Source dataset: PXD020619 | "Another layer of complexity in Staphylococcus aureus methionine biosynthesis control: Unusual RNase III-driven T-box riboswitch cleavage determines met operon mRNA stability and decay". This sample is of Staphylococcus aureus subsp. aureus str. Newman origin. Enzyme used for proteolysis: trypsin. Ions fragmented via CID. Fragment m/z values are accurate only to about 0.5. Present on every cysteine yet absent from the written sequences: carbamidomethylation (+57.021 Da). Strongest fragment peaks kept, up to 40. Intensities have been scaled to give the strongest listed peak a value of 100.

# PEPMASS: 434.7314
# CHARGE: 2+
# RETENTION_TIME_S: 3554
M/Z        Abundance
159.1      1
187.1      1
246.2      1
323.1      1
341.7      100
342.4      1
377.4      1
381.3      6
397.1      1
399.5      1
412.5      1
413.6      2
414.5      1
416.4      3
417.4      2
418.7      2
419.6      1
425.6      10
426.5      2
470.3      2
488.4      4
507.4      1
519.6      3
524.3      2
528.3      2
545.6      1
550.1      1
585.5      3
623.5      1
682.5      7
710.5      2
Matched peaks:
381.3 → y3 +PVR(+10)
682.5 → y6 +PGF
341.7 → y6(2+)
488.4 → b5
425.6 → p-H2O(2+)
Sequences that fit:
1) DAPGFPVR(+10) | 99%
Modified residues: a heavy SILAC label on R8; Monoisotopic mass: 867.4478 Da; Precursor mass error: +0.5 ppm; Bonds covered: 2 of 7; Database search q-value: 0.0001; Protein: Uncharacterized protein (NWMN_0347, A0A0H3K6W6); Location: 234-241; Protein's organism: Staphylococcus aureus; Order not shown by the fragments: D1-A2, P3-F5, P6-R8